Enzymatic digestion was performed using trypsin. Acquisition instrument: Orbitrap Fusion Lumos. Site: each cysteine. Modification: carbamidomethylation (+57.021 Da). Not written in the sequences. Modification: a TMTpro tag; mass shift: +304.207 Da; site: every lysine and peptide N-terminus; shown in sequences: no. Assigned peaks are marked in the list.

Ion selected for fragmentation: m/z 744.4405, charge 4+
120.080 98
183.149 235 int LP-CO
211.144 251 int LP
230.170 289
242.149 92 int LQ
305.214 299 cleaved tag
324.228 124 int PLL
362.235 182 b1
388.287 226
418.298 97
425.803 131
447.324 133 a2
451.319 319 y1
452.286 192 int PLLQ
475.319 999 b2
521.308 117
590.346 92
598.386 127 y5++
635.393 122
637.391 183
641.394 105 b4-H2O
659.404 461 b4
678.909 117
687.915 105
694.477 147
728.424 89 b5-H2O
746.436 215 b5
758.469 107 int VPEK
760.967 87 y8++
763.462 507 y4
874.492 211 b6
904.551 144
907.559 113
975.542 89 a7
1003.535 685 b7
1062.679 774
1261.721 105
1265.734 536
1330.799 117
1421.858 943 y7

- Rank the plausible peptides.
  GLPSSQEPLLQVPEKPSQK (almost certain)

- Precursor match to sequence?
  Using the theoretical m/z of 744.4403, one obtains an error of +0.3 ppm.

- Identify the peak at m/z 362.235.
  At m/z 362.235: b1, corresponding to the first residue (G), charge 1+.